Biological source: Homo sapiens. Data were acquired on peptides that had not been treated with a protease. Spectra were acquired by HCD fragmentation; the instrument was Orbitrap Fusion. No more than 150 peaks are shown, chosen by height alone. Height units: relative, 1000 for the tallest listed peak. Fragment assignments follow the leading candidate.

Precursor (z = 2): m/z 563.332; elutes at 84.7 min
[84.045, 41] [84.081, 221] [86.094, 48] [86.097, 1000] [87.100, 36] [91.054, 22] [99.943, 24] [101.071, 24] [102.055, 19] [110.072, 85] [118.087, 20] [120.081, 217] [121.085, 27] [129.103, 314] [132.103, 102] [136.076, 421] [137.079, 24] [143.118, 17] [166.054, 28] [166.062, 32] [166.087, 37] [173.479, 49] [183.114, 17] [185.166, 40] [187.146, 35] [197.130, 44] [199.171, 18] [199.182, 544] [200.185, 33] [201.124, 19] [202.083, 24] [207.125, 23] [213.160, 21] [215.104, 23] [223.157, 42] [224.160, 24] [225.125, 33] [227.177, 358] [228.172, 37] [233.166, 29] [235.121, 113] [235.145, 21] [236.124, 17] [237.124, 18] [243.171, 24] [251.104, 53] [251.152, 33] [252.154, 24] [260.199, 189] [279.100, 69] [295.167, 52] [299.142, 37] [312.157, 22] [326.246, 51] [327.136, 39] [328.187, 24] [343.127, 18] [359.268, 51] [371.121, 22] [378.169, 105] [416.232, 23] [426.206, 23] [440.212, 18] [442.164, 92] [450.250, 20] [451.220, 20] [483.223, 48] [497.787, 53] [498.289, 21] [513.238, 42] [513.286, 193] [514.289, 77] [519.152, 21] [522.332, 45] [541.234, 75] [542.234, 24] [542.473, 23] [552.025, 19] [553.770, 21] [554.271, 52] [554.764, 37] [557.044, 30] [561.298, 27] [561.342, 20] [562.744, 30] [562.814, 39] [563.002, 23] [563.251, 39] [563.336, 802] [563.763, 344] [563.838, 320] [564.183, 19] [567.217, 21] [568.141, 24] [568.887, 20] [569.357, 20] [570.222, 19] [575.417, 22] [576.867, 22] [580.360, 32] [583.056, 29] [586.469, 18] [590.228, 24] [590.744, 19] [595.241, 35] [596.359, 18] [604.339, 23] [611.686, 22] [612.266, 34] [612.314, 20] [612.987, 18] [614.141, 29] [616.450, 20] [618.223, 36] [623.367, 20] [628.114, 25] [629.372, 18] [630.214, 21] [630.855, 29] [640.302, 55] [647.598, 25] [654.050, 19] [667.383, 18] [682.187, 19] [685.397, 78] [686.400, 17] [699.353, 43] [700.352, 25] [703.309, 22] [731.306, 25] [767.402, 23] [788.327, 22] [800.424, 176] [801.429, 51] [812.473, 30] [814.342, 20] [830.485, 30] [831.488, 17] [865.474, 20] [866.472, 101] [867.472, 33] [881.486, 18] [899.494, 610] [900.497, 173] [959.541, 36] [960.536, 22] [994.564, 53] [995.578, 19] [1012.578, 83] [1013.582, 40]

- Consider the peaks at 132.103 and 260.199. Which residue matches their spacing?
  The match is lysine (K): gap 128.096, residue mass 128.095.

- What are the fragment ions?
  132.103 (y1), 260.199 (y2), 359.268 (y3), 522.332 (y4), 685.397 (y5), 800.424 (y6), 899.494 (y7), 450.250 (y7^2), 1012.578 (y8), 227.177 (b2), 326.246 (b3), 604.339 (b5), 767.402 (b6), 866.472 (b7), 994.564 (b8), 497.787 (b8^2), 243.171 (y2-NH3), 881.486 (y7-H2O), 199.182 (a2), 563.336 (parent^2), 185.166 (int LV-CO), 213.160 (int LV), 215.104 (int VD), 228.172 (int VK), 251.104 (int DY-CO), 279.100 (int DY), 299.142 (int YY-CO), 327.136 (int YY), 328.187 (int LVD), 378.169 (int VDY), 426.206 (int YYV), 442.164 (int DYY), 541.234 (int VDYY), 84.081 (K-NH3 immonium), 86.097 (L/I immonium), 136.076 (Y immonium), 87.100 (L/I immonium isotope), 137.079 (Y immonium isotope), 200.185 (a2 isotope), 498.289 (b8^2 isotope), 542.234 (int VDYY isotope), 563.838 (parent^2 isotope), 686.400 (y5 isotope), 801.429 (y6 isotope), 867.472 (b7 isotope), 900.497 (y7 isotope), 1013.582 (y8 isotope)

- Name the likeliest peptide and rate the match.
  LLVDYYVKI
Reliability: 0.99
Alternatives: -